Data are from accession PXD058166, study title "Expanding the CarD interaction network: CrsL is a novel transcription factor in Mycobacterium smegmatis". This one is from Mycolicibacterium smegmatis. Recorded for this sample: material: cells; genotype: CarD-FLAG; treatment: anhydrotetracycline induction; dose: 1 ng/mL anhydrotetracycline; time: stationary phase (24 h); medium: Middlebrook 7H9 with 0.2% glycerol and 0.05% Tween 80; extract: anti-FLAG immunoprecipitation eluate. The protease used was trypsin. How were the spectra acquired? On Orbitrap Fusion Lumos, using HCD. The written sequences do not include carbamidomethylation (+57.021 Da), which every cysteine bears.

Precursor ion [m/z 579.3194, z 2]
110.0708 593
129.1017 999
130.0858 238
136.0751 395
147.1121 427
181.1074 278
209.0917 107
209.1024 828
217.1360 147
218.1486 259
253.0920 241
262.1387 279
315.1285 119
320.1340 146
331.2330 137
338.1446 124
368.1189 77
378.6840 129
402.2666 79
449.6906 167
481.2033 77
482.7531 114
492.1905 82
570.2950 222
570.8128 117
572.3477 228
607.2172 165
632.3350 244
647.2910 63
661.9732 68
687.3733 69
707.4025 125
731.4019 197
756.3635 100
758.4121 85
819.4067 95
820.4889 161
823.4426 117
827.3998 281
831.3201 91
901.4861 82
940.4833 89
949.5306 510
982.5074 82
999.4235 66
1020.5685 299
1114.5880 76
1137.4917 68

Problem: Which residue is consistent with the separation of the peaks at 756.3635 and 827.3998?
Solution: The distance between the peaks is 71.0363, which fits the residue mass of alanine (A), 71.0371.

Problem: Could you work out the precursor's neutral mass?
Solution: 1156.624 Da, found by subtracting 1.00728 from the m/z and multiplying the difference by 2.

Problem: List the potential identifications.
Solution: HAEITFGALAK
Confidence in the match: secure, 99%

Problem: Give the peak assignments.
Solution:
mz,ion
147.11,y1
218.15,y2
331.23,y3
402.27,y4
707.40,y7
820.49,y8
949.53,y9
1020.57,y10
209.10,b2
338.14,b3
756.36,b7
378.68,b7++
827.40,b8
940.48,b9
129.10,y1-H2O
130.09,y1-NH3
320.13,b3-H2O
181.11,a2
110.07,imm. H